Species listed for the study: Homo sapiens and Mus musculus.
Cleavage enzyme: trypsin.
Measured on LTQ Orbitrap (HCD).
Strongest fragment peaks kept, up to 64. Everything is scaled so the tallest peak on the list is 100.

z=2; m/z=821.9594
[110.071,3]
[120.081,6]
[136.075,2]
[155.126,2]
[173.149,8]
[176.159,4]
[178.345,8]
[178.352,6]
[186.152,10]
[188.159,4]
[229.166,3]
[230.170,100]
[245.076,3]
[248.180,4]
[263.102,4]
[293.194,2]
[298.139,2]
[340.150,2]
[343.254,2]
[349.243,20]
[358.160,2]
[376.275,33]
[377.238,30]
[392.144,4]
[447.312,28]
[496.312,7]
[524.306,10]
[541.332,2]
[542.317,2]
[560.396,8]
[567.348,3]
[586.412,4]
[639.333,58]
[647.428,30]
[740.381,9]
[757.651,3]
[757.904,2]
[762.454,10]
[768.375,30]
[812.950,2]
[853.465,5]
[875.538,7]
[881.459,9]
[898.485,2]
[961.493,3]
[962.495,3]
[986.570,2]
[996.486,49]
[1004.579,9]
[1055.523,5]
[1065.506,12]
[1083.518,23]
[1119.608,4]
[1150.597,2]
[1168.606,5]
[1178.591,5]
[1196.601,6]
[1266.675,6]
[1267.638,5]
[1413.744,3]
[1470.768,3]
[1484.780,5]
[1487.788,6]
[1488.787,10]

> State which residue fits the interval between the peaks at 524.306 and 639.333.
The spacing of 115.027 matches aspartate (D), whose residue mass is 115.027.

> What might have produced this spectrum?
[+229.1629]-FFDELDSIAK[+229.1629] (confidence 99%)

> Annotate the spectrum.
120.081 imm F | 230.170 cleaved tag | 245.076 internal-DE | 263.102 internal-FD | 340.150 internal-DEL-H2O | 349.243 a1 | 358.160 internal-DEL | 376.275 y1 | 377.238 b1 | 392.144 internal-FDE | 447.312 y2 | 496.312 a2 | 524.306 b2 | 560.396 y3 | 639.333 b3 | 647.428 y4 | 740.381 a4 | 762.454 y5 | 768.375 b4 | 812.950 precursor-H2O++ | 853.465 a5 | 875.538 y6 | 881.459 b5 | 986.570 y7-H2O | 996.486 b6 | 1004.579 y7 | 1055.523 a7 | 1065.506 b7-H2O | 1083.518 b7 | 1119.608 y8 | 1168.606 a8 | 1178.591 b8-H2O | 1196.601 b8 | 1266.675 y9 | 1267.638 b9

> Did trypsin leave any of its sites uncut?
Zero.

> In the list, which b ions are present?
b1, b2, b3, b4, b5, b6, b7, b8 and b9.

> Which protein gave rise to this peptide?
Transitional endoplasmic reticulum ATPase (VCP, P55072, Homo sapiens), residues 575 to 584.